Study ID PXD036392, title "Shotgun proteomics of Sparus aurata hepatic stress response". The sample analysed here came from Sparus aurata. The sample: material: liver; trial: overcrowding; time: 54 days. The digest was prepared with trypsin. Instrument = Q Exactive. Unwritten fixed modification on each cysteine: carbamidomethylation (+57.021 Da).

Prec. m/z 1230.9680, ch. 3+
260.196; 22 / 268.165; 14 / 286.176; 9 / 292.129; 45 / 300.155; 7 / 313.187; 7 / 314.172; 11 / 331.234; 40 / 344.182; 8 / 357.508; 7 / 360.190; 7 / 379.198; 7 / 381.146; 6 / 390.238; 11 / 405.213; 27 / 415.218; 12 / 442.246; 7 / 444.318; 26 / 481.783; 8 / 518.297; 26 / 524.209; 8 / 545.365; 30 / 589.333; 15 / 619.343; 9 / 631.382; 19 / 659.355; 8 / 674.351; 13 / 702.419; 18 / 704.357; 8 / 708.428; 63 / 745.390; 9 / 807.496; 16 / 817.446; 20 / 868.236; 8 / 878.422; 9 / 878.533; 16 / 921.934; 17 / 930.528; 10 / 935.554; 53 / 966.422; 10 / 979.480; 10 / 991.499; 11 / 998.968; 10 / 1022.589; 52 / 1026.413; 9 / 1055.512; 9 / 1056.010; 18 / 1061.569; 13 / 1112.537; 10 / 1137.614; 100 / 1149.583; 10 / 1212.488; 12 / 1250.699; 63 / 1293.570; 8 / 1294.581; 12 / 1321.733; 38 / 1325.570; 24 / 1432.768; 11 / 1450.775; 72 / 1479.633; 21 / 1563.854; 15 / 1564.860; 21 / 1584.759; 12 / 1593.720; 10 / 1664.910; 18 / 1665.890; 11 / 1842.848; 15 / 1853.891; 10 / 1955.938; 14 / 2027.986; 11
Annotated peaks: 260.196 = y2, 268.165 = internal LAT-H2O, 286.176 = internal LAT, 292.129 = internal YQ, 300.155 = internal LAD, 313.187 = internal QLA, 314.172 = internal ELA, 331.234 = y3, 344.182 = internal TIE, 390.238 = b3, 405.213 = internal IYQ, 415.218 = internal ELAT, 444.318 = y4, 518.297 = b4, 524.209 = internal EEHQ, 545.365 = y5, 631.382 = b5, 702.419 = b6, 708.428 = y6, 807.496 = y7, 817.446 = b7, 878.533 = y8, 921.934 = b15²⁺, 930.528 = b8, 935.554 = y9, 1022.589 = y10, 1055.512 = b18-H2O²⁺, 1056.010 = b18-NH3²⁺, 1061.569 = b9, 1112.537 = b19-NH3²⁺, 1137.614 = y11, 1250.699 = y12, 1321.733 = y13, 1432.768 = y14-H2O, 1450.775 = y14, 1563.854 = y15, 1564.860 = y15+i, 1584.759 = b13, 1664.910 = y16, 1842.848 = b15, 1955.938 = b16
Peptide call: LIYQLADLMEEHQEELATIEAIDSGAVYTLALK, 99%
Modified residues: none | Chemical formula: C165H264N38O55S | Calculated mass: 3689.8750 Da | Mass error: +1.9 ppm | Explained intensity: 77% | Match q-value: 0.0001 | Protein: Aldehyde dehydrogenase 1 family member L1 (ALDH1L1, A0A671UEE5) | Residues: 536-568 | Species: Sparus aurata | Observed mass: 3689.882 Da